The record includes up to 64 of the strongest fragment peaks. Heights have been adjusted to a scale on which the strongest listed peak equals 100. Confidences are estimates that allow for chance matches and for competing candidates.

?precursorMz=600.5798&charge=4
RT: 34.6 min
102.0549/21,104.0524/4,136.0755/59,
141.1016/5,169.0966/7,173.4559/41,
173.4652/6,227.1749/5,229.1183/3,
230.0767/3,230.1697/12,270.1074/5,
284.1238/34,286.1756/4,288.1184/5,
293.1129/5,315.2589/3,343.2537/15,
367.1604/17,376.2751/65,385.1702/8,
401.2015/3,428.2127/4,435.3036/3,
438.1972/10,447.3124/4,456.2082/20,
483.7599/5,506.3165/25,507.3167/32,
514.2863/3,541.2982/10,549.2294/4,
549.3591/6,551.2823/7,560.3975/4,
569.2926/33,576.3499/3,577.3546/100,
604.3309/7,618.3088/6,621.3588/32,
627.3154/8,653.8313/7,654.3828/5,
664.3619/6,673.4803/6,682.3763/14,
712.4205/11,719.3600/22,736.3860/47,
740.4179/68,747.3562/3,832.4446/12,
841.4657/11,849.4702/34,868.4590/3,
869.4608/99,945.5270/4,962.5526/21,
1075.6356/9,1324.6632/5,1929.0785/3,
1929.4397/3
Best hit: [TMT6plex]-LYAYEPADTALLLDNMK[TMT6plex], probability 99%
Molecular formula: C104[13C]8H177N21[15N]2O32S
Calculated monoisotopic mass: 2398.2860 Da
Mass error: +1.7 ppm
Share of listed intensity explained: 82%
Bond coverage: 12 of 16
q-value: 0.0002
Observed mass: 2398.290 Da
Order not fixed by the main ion series: P6-A10
Annotated peaks:
ion	m/z
immonium E	102.0549
immonium M	104.0524
immonium Y	136.0755
internal PA-CO	141.1016
internal PA	169.0966
internal LL	227.1749
internal LD	229.1183
internal DN	230.0767
tag ion	230.1697
internal ADT-H2O	270.1074
internal PAD	284.1238
internal TAL	286.1756
internal ADT	288.1184
internal YE	293.1129
a1	315.2589
b1	343.2537
y1	376.2751
internal PADT	385.1702
internal DTAL	401.2015
internal PADTA	456.2082
b2	506.3165
y2	507.3167
a3	549.3591
internal PADTAL	569.2926
b3	577.3546
y3-NH3	604.3309
y3	621.3588
a4	712.4205
y4-NH3	719.3600
y4	736.3860
b4	740.4179
y5-NH3	832.4446
a5	841.4657
y5	849.4702
b5	869.4608
y6-NH3	945.5270
y6	962.5526
y7	1075.6356
b10	1324.6632

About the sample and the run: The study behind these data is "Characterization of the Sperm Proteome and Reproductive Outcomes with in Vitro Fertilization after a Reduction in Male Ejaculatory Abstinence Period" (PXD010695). The biological source of the sample is Homo sapiens. Recorded for this sample: material: sperm from semen; clinical group: normal. enzyme=trypsin. For these measurements the instrument was Orbitrap Fusion and fragmentation was done by HCD.